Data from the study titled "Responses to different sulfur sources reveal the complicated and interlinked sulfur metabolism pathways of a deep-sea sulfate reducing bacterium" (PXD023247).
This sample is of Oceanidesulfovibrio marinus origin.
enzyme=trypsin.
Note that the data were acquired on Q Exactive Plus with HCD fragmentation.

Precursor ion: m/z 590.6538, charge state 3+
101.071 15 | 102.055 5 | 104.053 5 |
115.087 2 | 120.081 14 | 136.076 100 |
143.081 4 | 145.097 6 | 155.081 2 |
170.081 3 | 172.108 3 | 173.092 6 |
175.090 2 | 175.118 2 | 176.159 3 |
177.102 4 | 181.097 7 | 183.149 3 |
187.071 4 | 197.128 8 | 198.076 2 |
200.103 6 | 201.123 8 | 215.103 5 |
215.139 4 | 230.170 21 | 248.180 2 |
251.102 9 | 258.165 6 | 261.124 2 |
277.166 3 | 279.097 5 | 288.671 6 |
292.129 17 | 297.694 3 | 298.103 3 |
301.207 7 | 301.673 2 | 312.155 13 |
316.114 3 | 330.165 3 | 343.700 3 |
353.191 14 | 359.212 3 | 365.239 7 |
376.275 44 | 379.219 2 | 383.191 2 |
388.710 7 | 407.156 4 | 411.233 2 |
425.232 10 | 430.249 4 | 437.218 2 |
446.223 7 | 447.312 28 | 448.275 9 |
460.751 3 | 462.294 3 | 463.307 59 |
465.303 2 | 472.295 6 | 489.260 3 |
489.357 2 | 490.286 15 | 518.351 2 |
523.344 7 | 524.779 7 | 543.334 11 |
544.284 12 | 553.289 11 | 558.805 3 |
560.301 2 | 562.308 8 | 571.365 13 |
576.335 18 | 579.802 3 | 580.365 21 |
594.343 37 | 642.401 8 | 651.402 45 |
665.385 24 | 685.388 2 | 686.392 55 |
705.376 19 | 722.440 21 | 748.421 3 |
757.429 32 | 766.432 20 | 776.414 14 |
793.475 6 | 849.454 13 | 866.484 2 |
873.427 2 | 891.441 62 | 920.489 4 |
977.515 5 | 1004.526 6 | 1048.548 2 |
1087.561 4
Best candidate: [+229.1629]-AFQEADITAMSK[+229.1629] (almost certain)
PTMs: a TMT 6/10/11-plex tag on the N-terminus and a TMT 6/10/11-plex tag on K12 | Formula: C72[13C]8H130N16[15N]2O24S | Theoretical neutral mass: 1768.9435 Da | Mass error: -2.2 ppm | Matched intensity: 40% | Bonds covered: 11 of 11 | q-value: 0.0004 | Residues whose order the peaks leave open: none
Peaks accounted for:
101.071 → imm. Q
102.055 → imm. E
104.053 → imm. M
120.081 → imm. F
230.170 → tag ion
288.671 → y3-H2O^2
298.103 → int. EAD-H2O
301.207 → b1
312.155 → int. DIT-H2O
316.114 → int. EAD
330.165 → int. DIT
376.275 → y1
448.275 → b2
463.307 → y2
489.260 → y7-NH3^2
524.779 → y8-NH3^2
576.335 → b3
594.343 → y3
665.385 → y4
705.376 → b4
748.421 → y5-H2O
766.432 → y5
776.414 → b5
873.427 → b6-H2O
891.441 → b6
977.515 → y7-NH3
1004.526 → b7
1048.548 → y8-NH3
1087.561 → b8-H2O